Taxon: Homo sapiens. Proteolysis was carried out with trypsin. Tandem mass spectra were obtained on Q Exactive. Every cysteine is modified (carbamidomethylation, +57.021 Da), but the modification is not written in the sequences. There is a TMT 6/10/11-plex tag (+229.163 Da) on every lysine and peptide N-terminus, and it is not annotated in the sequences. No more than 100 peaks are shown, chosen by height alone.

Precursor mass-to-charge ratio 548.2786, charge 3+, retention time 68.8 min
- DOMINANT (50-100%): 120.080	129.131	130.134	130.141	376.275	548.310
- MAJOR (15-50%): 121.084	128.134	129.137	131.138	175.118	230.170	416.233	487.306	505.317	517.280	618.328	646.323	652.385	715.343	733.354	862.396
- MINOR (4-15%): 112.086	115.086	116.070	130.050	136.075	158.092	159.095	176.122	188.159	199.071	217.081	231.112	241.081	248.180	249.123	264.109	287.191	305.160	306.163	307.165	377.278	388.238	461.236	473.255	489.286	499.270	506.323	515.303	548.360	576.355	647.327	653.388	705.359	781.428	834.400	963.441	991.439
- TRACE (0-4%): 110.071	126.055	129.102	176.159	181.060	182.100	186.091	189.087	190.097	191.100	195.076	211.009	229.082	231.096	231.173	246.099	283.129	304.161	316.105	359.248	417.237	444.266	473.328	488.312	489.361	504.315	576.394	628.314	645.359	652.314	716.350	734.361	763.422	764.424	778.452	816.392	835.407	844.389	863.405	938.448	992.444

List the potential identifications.
GETESEEFEK (0.99)

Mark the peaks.
120.080 immonium F
121.084 immonium F iso1
128.134 reporter ion
129.131 reporter ion
129.137 reporter ion
130.134 reporter ion
130.141 reporter ion
131.138 reporter ion
189.087 ES-CO internal
199.071 ES-H2O internal
217.081 ES internal
230.170 intact tag
231.096 ET internal
231.173 intact tag iso1
287.191 b1
359.248 y1-NH3
376.275 y1
377.278 y1 iso1
388.238 a2
416.233 b2
417.237 b2 iso1
487.306 y2-H2O
488.312 y2-H2O iso1
489.286 a3
499.270 b3-H2O
505.317 y2
506.323 y2 iso1
517.280 b3
618.328 a4
628.314 b4-H2O
646.323 b4
647.327 b4 iso1
652.385 y3
653.388 y3 iso1
705.359 a5
715.343 b5-H2O
716.350 b5-H2O iso1
733.354 b5
734.361 b5 iso1
763.422 y4-H2O
764.424 y4-H2O iso1
781.428 y4
834.400 a6
835.407 a6 iso1
844.389 b6-H2O
862.396 b6
863.405 b6 iso1
963.441 a7
991.439 b7
992.444 b7 iso1

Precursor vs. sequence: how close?
By calculation the m/z is 548.2786, which means an error of 0.0 ppm.